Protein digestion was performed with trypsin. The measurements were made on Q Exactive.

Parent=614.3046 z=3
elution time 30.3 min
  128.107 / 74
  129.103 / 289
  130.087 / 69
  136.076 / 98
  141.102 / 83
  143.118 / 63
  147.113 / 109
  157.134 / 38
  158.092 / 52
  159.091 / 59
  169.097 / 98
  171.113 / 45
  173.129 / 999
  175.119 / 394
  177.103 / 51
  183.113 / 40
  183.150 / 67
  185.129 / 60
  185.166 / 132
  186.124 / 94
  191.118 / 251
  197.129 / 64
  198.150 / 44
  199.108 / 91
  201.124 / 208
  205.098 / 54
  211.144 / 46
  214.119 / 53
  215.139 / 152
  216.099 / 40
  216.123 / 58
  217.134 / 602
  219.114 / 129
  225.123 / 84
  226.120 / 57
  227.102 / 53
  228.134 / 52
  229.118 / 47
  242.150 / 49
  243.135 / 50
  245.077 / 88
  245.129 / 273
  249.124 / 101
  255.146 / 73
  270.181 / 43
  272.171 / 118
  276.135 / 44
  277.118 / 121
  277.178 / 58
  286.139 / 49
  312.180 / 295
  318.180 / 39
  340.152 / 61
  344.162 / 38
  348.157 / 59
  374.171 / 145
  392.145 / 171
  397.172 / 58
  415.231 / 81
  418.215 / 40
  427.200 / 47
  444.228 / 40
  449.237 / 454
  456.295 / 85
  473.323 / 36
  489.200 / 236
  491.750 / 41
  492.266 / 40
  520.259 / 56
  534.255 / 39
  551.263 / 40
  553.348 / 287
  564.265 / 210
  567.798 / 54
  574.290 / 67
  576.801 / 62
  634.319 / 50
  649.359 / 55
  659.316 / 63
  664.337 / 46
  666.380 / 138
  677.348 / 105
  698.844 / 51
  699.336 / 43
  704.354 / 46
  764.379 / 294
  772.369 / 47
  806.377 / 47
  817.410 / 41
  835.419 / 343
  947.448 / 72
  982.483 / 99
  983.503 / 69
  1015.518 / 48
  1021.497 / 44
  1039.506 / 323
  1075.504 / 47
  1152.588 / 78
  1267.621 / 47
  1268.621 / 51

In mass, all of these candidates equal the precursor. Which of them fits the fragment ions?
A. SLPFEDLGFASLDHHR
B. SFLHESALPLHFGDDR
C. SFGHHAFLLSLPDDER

Candidate A. Matching the b and y ions to the spectrum gives 21 for A, 4 for B and 1 for C.

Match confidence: secure, 99%
Fragment assignments:
* 143.118 = int. LG-CO
* 158.092 = y1-NH3
* 171.113 = int. LG
* 173.129 = a2
* 175.119 = y1
* 177.103 = int. GF-CO
* 183.113 = b2-H2O
* 183.150 = int. LP-CO
* 191.118 = int. FA-CO
* 201.124 = b2
* 205.098 = int. GF
* 211.144 = int. LP
* 217.134 = int. PF-CO
* 219.114 = int. FA
* 225.123 = y3(2+)
* 229.118 = int. DL
* 245.077 = int. ED
* 245.129 = int. PF
* 249.124 = int. FE-CO
* 270.181 = a3
* 276.135 = int. GFA
* 277.118 = int. FE
* 286.139 = int. DLG
* 312.180 = y2
* 318.180 = int. LGF
* 374.171 = int. PFE
* 392.145 = int. FED
* 418.215 = y7(2+)
* 449.237 = y3
* 489.200 = int. PFED
* 491.750 = y8(2+)
* 520.259 = y9(2+)
* 564.265 = y4
* 567.798 = y10-H2O(2+)
* 574.290 = b5
* 576.801 = y10(2+)
* 634.319 = y11(2+)
* 677.348 = y5
* 698.844 = y12(2+)
* 764.379 = y6
* 772.369 = y13(2+)
* 817.410 = y7-H2O
* 835.419 = y7
* 982.483 = y8
* 1021.497 = y9-H2O
* 1039.506 = y9
* 1152.588 = y10
* 1267.621 = y11
* 1268.621 = y11 M+1